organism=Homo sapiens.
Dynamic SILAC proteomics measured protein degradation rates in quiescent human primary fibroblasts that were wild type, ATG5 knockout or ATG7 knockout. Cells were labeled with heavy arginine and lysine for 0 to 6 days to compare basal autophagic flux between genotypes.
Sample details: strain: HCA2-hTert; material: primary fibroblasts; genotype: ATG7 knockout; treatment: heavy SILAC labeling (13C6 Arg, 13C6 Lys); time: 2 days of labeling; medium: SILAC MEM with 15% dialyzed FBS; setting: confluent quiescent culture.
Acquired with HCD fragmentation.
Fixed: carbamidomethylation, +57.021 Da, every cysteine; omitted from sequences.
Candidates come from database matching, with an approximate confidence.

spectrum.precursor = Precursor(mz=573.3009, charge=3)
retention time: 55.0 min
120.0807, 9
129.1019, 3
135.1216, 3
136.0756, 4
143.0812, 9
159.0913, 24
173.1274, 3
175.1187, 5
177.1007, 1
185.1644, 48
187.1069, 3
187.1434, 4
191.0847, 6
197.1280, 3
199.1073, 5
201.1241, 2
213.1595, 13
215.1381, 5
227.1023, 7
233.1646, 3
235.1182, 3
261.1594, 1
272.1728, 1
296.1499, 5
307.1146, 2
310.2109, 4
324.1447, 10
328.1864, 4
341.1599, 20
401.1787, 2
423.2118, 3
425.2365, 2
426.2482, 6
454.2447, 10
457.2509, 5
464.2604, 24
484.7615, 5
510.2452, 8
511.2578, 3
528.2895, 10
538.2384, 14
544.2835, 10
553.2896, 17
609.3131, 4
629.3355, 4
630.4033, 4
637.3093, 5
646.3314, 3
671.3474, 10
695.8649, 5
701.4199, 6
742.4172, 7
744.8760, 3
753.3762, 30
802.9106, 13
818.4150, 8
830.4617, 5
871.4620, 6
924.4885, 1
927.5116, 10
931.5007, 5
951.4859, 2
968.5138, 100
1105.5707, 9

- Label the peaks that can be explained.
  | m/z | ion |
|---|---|
| 175.1187 | y1 +R |
| 528.2895 | y4 +PQQ |
| 629.3355 | y5 +T |
| 742.4172 | y6 +L |
| 871.4620 | y7 +E |
| 968.5138 | y8 +P |
| 484.7615 | y8++ |
| 1105.5707 | y9 +H |
| 553.2896 | y9++ |
| 646.3314 | y10++ +W |
| 695.8649 | y11++ +V |
| 753.3762 | y12++ +D |
| 802.9106 | y13++ +V |
| 213.1595 | b2 +IV |
| 328.1864 | b3 +D |
| 511.2578 | y4-NH3 |
| 951.4859 | y8-NH3 |
| 544.2835 | y9-H2O++ |
| 185.1644 | a2 |
| 187.1434 | int LT-CO |
| 197.1280 | int LT-H2O |
| 199.1073 | int TP |
| 215.1381 | int LT |
| 227.1023 | int PE |
| 235.1182 | int HP |
| 296.1499 | int WH-CO |
| 324.1447 | int WH |
| 401.1787 | int DVW |
| 423.2118 | int VWH |
| 538.2384 | int DVWH |
| 159.0913 | W immonium |

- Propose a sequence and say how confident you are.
  IVDVWHPELTPQQR, high

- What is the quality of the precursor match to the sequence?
  Theory gives m/z 573.3055; the error is then -8.1 ppm.

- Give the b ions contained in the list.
  b2 and b3.

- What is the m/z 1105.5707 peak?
  m/z 1105.5707 is identified as y9, representing the last 9 residues (HPELTPQQR), charge 1+.

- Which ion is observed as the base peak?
  The m/z 968.5138 peak is y8, meaning the last 8 residues (PELTPQQR), charge 1+.